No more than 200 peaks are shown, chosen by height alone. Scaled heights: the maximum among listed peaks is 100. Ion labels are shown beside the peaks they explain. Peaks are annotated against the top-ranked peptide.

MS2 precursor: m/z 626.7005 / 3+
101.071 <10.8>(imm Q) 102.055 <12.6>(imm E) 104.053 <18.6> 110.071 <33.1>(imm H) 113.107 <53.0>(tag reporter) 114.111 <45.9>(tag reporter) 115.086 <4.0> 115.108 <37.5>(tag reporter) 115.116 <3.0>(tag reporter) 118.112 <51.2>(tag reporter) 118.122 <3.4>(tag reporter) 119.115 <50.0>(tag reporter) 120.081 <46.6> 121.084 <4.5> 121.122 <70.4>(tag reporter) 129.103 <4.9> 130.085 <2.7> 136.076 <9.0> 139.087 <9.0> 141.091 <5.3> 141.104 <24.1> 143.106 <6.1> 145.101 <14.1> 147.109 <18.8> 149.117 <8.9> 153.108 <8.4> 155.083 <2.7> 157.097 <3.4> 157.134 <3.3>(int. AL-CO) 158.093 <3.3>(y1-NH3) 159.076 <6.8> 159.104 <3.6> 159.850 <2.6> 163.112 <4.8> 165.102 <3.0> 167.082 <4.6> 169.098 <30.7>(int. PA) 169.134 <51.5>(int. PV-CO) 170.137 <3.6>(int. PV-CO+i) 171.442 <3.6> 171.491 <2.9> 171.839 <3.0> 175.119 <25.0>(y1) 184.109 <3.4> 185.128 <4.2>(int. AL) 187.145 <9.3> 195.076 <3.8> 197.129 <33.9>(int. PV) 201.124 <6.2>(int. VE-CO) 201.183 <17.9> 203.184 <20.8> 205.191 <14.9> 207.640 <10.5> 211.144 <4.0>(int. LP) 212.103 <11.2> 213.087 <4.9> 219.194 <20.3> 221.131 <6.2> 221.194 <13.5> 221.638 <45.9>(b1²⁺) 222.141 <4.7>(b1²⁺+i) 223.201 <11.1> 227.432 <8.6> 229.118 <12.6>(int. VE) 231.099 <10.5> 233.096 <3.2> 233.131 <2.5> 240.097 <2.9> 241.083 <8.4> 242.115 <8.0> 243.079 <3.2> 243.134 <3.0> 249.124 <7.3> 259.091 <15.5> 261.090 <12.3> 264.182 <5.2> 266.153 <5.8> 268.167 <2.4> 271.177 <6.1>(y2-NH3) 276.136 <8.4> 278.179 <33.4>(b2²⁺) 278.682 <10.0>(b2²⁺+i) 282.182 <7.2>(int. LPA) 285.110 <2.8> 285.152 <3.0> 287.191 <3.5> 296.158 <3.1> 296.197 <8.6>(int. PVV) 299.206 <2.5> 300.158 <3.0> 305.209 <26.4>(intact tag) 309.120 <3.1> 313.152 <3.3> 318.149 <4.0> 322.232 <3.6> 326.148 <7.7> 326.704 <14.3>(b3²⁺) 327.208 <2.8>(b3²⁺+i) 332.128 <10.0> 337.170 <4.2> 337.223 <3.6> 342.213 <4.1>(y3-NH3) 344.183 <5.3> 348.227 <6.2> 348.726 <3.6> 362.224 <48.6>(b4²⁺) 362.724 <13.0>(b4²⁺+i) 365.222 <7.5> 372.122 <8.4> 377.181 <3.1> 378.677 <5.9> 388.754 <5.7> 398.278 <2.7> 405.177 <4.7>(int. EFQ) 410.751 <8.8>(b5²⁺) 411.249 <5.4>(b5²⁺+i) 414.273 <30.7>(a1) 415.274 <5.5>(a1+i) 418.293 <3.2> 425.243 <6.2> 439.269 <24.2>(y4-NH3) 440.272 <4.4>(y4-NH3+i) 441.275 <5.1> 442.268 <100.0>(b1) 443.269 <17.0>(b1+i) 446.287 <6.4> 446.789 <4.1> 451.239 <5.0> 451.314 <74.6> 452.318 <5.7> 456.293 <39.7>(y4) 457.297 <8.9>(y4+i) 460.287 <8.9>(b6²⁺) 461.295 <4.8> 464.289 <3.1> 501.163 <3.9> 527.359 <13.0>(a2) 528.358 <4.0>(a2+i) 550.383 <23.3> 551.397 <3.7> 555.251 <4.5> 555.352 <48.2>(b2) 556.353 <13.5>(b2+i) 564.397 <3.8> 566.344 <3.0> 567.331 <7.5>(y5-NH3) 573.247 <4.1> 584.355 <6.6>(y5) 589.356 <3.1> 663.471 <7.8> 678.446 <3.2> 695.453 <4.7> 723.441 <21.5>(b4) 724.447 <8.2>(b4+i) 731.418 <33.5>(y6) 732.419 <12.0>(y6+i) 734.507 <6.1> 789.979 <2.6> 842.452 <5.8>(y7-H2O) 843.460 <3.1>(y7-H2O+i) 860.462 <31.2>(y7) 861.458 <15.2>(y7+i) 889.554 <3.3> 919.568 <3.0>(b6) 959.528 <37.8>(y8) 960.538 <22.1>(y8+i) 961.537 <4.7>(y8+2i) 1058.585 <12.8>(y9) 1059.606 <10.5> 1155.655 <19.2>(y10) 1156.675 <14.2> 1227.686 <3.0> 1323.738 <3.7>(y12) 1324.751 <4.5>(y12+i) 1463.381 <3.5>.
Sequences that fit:
1. [+304.2054]-HLPAPVVEFQPALR, 99%
Elemental formula: C81[13C]7H140N23[15N]O21
Monoisotopic mass: 1877.0830 Da
Error: -1.8 ppm
Backbone bonds with an ion: 11 of 13
Protein: Conserved oligomeric Golgi complex subunit 1 (COG1, A0A452ELU3)
Taxon: Capra hircus

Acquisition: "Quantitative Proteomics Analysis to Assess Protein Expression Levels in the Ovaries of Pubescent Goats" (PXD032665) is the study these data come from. The sample analysed here came from Capra hircus. Experimental condition: strain: Anhui white goat; material: ovary; itraq mix: prepubertal and pubertal ovaries. Digest: trypsin. Acquisition was done on Q Exactive HF.